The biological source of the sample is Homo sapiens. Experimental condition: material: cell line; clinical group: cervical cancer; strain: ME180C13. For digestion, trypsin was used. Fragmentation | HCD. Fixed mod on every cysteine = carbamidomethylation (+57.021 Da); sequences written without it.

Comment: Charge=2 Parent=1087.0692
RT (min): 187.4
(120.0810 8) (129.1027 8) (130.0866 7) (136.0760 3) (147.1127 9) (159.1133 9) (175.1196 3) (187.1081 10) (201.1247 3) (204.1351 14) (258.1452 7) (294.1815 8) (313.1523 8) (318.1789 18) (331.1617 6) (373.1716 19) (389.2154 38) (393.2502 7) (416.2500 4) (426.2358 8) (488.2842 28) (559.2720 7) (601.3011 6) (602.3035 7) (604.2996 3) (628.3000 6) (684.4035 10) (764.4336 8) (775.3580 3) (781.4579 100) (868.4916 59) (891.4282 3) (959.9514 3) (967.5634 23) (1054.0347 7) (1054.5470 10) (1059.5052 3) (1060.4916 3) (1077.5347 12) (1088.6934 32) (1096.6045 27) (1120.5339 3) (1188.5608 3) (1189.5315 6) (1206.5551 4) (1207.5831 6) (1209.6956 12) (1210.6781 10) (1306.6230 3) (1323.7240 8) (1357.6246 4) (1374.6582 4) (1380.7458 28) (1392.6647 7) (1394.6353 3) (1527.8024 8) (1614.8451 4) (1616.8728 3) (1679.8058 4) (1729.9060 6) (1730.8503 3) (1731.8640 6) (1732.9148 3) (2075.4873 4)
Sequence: SVSGLDSFGNLEVSPPVVANGK
Match probability: 99%
Mods: none; Molecular formula: C95H153N25O33; Calculated monoisotopic mass: 2172.1063 Da; Matched intensity: 79%; Bond coverage: 17 of 21; Protein: Protein-arginine deiminase type-3 (PADI3, Q9ULW8); Protein positions: 400-421; Measured neutral mass: 2172.124 Da; Residues whose order the peaks leave open: S1-V2, S3-G4, L5-D6, P16-V17
Fragment annotation: [(147.1127, "y1"), (204.1351, "y2"), (318.1789, "y3"), (389.2154, "y4"), (488.2842, "y5"), (684.4035, "y7"), (781.4579, "y8"), (868.4916, "y9"), (967.5634, "y10"), (1096.6045, "y11"), (1209.6956, "y12"), (1323.7240, "y13"), (1380.7458, "y14"), (1527.8024, "y15"), (1614.8451, "y16"), (187.1081, "b2"), (331.1617, "b4"), (559.2720, "b6"), (1077.5347, "b11"), (1206.5551, "b12"), (1392.6647, "b14"), (129.1027, "y1-H2O"), (130.0866, "y1-NH3"), (764.4336, "y8-NH3"), (313.1523, "b4-H2O"), (426.2358, "b5-H2O"), (628.3000, "b7-H2O"), (775.3580, "b8-H2O"), (1059.5052, "b11-H2O"), (1060.4916, "b11-NH3"), (1188.5608, "b12-H2O"), (1189.5315, "b12-NH3"), (1374.6582, "b14-H2O"), (159.1133, "a2"), (258.1452, "internal SGL"), (294.1815, "internal PPV"), (373.1716, "internal SGLD"), (393.2502, "internal PPVV"), (120.0810, "immonium F")]